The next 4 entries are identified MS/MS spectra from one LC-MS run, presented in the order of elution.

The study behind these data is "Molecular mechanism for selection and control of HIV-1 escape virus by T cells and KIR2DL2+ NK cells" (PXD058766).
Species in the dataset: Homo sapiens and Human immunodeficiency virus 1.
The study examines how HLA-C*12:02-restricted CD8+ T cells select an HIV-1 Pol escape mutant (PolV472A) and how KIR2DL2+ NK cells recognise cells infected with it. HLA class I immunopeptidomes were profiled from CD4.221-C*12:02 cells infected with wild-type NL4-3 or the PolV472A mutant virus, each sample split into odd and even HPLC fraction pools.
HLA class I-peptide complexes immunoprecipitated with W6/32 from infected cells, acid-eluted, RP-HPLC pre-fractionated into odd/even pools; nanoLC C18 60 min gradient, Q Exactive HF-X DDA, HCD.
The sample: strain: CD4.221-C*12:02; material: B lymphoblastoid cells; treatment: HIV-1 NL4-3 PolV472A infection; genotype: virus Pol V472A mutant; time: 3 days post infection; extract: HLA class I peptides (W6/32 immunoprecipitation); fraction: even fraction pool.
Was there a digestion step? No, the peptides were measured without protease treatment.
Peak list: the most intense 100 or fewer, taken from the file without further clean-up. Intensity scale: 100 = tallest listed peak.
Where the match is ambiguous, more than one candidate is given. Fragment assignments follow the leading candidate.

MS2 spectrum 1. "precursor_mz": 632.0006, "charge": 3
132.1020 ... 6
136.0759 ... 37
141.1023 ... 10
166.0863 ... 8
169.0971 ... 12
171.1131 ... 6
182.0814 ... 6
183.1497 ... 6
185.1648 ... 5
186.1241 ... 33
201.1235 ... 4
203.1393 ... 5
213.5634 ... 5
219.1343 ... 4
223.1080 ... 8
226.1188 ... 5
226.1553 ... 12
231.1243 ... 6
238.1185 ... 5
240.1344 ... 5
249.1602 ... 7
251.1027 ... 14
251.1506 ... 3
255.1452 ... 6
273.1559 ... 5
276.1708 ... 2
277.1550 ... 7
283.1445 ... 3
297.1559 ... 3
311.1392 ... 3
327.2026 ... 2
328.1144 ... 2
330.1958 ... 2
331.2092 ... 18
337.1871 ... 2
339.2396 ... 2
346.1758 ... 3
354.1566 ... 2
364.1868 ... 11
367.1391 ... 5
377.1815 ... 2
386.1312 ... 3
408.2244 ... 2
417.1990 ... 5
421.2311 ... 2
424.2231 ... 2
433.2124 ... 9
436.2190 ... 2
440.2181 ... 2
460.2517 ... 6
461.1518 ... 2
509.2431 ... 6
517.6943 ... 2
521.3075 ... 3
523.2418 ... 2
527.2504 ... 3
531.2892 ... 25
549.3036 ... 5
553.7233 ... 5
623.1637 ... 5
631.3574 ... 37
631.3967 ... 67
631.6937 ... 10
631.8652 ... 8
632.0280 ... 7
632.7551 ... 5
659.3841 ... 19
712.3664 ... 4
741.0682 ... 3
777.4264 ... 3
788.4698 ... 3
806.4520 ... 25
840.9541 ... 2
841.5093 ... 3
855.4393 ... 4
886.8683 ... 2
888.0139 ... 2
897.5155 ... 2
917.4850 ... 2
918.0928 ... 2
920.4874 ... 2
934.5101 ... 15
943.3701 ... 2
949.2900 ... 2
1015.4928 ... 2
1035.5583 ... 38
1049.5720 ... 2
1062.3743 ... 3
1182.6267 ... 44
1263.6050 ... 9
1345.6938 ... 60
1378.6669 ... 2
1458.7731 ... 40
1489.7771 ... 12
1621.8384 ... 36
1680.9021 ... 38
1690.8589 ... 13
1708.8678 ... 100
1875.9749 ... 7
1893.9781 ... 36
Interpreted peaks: 331.21: y3 +VRG, 460.25: y4 +E, 531.29: y5 +A, 659.38: y6 +K, 330.20: y6++, 806.45: y7 +F, 934.51: y8 +Q, 1035.56: y9 +T, 1182.63: y10 +F, 1345.69: y11 +Y, 1458.77: y12 +L, 1621.84: y13 +Y, 1708.87: y14 +S, 186.12: b2 +GK, 273.16: b3 +S, 436.22: b4 +Y, 549.30: b5 +L, 712.37: b6 +Y, 917.49: y8-NH3, 1690.86: y14-H2O, 169.10: b2-NH3, 255.15: b3-H2O, 408.22: a4, 521.31: a5, 1893.98: precursor, 223.11: internal-SY-CO, 249.16: internal-YL-CO, 251.10: internal-SY, 276.17: internal-FK, 277.16: internal-YL, 283.14: internal-YF-CO, 311.14: internal-YF, 346.18: internal-SYL-H2O, 364.19: internal-SYL, 377.18: internal-FTQ, 424.22: internal-LYF, 440.22: internal-YLY, 527.25: internal-SYLY, 136.08: imm. Y
Top hit: GKSYLYFTQFKAEVRG
P(correct): 0.99
Protein: Myeloid-derived growth factor (MYDGF, Q969H8)

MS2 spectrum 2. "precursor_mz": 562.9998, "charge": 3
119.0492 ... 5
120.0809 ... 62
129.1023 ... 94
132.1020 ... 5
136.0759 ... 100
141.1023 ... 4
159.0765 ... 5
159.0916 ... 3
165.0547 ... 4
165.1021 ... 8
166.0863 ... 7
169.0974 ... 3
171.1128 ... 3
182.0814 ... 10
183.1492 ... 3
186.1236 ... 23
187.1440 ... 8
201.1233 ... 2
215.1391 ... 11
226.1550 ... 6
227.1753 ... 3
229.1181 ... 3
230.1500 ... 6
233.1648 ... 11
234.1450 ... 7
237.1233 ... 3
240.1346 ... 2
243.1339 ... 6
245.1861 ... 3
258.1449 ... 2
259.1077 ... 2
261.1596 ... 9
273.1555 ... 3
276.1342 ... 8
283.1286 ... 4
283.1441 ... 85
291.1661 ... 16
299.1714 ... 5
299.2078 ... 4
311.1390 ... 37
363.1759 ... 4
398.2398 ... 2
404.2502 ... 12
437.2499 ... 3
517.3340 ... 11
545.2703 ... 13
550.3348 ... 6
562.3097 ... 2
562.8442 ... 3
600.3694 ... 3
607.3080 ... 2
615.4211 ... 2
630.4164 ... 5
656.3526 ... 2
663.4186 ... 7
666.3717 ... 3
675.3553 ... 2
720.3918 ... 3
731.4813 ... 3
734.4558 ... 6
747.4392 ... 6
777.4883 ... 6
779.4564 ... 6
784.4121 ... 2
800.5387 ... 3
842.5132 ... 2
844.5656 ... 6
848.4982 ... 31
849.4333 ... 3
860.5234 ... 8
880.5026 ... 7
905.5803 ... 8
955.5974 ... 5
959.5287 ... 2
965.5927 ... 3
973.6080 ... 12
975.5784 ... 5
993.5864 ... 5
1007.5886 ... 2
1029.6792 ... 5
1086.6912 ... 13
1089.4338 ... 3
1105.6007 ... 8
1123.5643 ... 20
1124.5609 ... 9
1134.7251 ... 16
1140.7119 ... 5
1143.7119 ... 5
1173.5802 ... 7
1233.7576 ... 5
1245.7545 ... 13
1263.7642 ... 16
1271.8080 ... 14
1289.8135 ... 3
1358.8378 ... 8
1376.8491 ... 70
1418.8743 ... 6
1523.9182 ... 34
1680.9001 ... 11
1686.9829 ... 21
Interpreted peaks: 234.15: y2 +KS, 291.17: y3 +G, 404.25: y4 +I, 517.33: y5 +L, 630.42: y6 +L, 777.49: y7 +F, 905.58: y8 +K, 1134.73: y10 +TK, 1263.76: y11 +E, 1376.85: y12 +I, 1523.92: y13 +F, 311.14: b2 +YF, 273.16: y3-H2O, 1245.75: y11-H2O, 1358.84: y12-H2O, 283.14: a2, 1686.98: precursor, 171.11: internal-IG, 186.12: internal-GK, 215.14: internal-IE-CO, 227.18: internal-LL, 230.15: internal-TK, 233.16: internal-FI-CO, 243.13: internal-IE, 261.16: internal-FI, 299.21: internal-IGK, 120.08: imm. F, 136.08: imm. Y
Top hit: YFIETKKFLLIGKS
P(correct): 0.99
Protein: Interleukin-7 receptor subunit alpha (IL7R, P16871)

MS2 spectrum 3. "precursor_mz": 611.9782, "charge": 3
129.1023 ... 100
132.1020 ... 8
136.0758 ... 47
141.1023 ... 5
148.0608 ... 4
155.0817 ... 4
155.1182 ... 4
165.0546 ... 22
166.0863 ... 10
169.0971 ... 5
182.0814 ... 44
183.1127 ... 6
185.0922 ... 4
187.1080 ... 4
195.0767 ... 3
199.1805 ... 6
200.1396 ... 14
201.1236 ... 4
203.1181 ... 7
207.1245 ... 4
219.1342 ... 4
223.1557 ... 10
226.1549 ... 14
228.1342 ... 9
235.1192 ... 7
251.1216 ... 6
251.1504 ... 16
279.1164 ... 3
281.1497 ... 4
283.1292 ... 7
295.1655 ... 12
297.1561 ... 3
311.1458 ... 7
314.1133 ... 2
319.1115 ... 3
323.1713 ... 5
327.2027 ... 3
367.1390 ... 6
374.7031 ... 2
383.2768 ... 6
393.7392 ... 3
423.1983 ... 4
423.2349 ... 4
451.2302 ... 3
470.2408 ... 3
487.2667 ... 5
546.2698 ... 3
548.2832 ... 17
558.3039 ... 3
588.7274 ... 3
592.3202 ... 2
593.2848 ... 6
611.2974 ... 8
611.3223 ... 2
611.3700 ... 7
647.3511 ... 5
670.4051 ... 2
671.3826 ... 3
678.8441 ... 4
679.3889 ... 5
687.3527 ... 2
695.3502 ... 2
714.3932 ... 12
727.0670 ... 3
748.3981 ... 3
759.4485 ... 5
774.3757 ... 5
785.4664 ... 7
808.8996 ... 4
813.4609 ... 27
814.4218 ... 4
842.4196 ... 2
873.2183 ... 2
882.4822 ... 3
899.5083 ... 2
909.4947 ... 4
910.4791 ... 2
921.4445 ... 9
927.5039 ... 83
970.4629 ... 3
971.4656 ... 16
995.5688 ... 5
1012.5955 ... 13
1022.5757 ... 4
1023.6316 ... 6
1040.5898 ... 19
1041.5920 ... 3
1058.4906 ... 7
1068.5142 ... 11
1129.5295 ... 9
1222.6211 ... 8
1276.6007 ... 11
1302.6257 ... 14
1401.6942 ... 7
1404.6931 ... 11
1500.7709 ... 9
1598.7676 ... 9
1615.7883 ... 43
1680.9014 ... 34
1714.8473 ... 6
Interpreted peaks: 219.13: y2 +VT, 487.27: b4, 558.30: b5 +A, 323.17: b6++ +S, 774.38: b7 +E, 921.44: b8 +F, 1068.51: b9 +F, 1302.63: b11 +PH, 1401.69: b12 +V, 1500.77: b13 +V, 1615.79: b14 +D, 1714.85: b15 +V, 201.12: y2-H2O, 748.40: y7-H2O, 374.70: y7-H2O++, 195.08: b2-NH3, 470.24: b4-NH3, 1598.77: b14-NH3
Top hit: NPKFASEFFPHVVDVT
P(correct): 0.99
Protein: Metalloreductase STEAP2 (STEAP2, Q8NFT2)

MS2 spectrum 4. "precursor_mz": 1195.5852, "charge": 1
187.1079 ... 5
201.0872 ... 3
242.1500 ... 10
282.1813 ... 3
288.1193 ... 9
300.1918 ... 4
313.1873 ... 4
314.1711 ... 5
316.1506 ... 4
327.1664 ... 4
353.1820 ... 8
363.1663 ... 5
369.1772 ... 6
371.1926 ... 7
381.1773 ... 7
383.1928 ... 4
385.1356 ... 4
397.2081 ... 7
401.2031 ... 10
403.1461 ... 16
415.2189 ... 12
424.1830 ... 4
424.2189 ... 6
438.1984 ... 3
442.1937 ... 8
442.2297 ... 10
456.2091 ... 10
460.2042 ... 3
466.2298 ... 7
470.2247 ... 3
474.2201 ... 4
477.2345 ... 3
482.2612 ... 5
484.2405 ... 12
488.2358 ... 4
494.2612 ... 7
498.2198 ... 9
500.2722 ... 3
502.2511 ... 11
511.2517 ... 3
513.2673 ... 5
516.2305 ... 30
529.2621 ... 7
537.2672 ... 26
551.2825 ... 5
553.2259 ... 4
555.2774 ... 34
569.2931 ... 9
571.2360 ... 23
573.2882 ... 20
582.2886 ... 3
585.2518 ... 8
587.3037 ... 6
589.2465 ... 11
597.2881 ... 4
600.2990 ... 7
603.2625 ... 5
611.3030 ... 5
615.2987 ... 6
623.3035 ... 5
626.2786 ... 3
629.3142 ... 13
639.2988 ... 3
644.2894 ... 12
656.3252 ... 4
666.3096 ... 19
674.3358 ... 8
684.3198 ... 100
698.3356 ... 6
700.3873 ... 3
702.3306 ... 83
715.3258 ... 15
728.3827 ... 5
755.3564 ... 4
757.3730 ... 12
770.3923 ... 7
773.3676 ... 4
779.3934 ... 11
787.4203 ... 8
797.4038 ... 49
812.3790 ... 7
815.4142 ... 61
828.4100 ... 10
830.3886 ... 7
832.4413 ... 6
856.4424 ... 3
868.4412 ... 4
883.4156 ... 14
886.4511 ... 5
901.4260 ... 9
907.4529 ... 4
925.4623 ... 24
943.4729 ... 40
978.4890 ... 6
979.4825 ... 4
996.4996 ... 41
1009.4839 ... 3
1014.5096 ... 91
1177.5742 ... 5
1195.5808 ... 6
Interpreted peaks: 381.18: y3 +QAY, 494.26: y4 +L, 623.30: y5 +E, 1009.48: y9, 187.11: b2 +SV, 300.19: b3 +I, 415.22: b4 +D, 502.25: b5 +S, 573.29: b6 +A, 702.33: b7 +E, 815.41: b8 +L, 943.47: b9 +Q, 1014.51: b10 +A, 363.17: y3-H2O, 484.24: b5-H2O, 555.28: b6-H2O, 684.32: b7-H2O, 797.40: b8-H2O, 925.46: b9-H2O, 996.50: b10-H2O, 674.34: a7, 787.42: a8, 1177.57: precursor-H2O, 1195.58: precursor, 201.09: internal-AE, 242.15: internal-LQ, 288.12: internal-SAE, 313.19: internal-LQA, 314.17: internal-AEL, 316.15: internal-IDS, 353.18: internal-ELQ-H2O, 371.19: internal-ELQ, 401.20: internal-SAEL, 403.15: internal-DSAE, 442.23: internal-AELQ
Top hit: SVIDSAELQAY
P(correct): 0.99
Protein: DNA-dependent protein kinase catalytic subunit (PRKDC, P78527)